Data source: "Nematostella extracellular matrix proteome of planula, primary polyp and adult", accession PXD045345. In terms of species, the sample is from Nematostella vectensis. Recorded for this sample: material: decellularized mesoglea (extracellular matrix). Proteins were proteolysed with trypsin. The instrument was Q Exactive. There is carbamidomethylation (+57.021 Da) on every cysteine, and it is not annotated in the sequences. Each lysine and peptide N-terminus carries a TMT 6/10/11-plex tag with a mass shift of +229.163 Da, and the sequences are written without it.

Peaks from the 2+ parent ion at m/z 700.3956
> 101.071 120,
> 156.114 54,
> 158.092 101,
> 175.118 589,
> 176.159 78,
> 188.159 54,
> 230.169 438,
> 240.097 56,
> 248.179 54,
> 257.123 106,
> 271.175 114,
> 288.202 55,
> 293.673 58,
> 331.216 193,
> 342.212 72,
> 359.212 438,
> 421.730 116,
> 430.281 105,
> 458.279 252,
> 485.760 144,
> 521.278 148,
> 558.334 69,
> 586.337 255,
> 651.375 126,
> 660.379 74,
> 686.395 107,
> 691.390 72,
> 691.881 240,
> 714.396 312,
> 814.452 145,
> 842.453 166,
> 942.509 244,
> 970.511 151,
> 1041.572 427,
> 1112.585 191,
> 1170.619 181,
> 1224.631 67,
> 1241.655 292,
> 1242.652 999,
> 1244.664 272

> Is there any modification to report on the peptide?
No reportable modification.

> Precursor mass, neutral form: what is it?
The value is 1398.777 Da, the product of (m/z − 1.00728) and 2.

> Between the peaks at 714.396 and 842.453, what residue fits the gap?
The distance between the peaks is 128.057, which fits the residue mass of glutamine (Q), 128.059.

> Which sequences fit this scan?
EVQQQQAALR
Match confidence: 0.99
Could also be: none

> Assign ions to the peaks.
175.118  y1
288.202  y2
558.334  y5
686.395  y6
814.452  y7
942.509  y8
359.212  b1
458.279  b2
586.337  b3
714.396  b4
842.453  b5
970.511  b6
1112.585  b8
158.092  y1-NH3
271.175  y2-NH3
342.212  y3-NH3
331.216  a1
691.390  p-H2O 2+
691.881  p-NH3 2+
257.123  QQ internal
101.071  immonium Q
230.169  whole tag